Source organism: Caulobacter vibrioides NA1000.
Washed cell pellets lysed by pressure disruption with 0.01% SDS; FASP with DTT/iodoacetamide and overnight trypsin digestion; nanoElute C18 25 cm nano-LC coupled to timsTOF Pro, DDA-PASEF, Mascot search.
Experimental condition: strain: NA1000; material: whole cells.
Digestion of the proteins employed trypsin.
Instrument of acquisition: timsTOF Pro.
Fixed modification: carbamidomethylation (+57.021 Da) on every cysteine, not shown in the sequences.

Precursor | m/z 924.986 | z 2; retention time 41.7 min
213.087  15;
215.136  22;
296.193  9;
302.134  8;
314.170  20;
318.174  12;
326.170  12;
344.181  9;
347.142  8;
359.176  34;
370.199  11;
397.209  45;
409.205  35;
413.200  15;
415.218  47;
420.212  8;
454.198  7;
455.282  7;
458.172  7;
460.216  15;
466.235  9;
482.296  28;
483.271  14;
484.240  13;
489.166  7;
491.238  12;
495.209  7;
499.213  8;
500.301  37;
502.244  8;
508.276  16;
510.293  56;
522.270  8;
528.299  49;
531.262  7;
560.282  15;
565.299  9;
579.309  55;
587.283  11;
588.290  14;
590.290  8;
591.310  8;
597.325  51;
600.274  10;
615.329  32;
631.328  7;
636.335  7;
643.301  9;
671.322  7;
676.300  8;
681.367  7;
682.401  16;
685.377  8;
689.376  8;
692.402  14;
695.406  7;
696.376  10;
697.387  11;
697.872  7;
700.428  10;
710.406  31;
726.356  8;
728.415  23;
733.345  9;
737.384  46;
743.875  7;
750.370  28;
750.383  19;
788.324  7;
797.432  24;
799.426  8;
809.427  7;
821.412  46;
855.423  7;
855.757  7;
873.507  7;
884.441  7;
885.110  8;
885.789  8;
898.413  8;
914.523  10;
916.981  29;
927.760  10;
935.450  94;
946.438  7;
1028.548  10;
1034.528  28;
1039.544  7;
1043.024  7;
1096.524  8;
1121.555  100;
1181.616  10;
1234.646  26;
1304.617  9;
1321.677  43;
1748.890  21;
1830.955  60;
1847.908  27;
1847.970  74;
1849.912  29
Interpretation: LAETLSLSVNANNLFDK
Conf.: high, 99%
Elemental formula: C81H133N21O28 | Calculated mass: 1847.9629 Da | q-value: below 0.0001 | Protein match: TonB-dependent receptor SucA (CCNA_01194, A0A0H3C7C3) | Protein positions: 764-780 | Species: Caulobacter vibrioides | Precursor neutral mass: 1847.957 Da | Residues the ladder does not order: L1-E3, N13-L14, F15-K17
Matched peaks: 409.21 [y3]; 636.34 [y5]; 750.38 [y6]; 821.41 [y7]; 935.45 [y8]; 1034.53 [y9]; 1121.56 [y10]; 1234.65 [y11]; 1321.68 [y12]; 314.17 [b3]; 415.22 [b4]; 528.30 [b5]; 615.33 [b6]; 728.42 [b7]; 914.52 [b9]; 1028.55 [b10]; 733.35 [y6-NH3]; 397.21 [b4-H2O]; 510.29 [b5-H2O]; 597.33 [b6-H2O]; 710.41 [b7-H2O]; 797.43 [b8-H2O]; 302.13 [AET internal]; 326.17 [ETL-H2O internal]; 344.18 [ETL internal]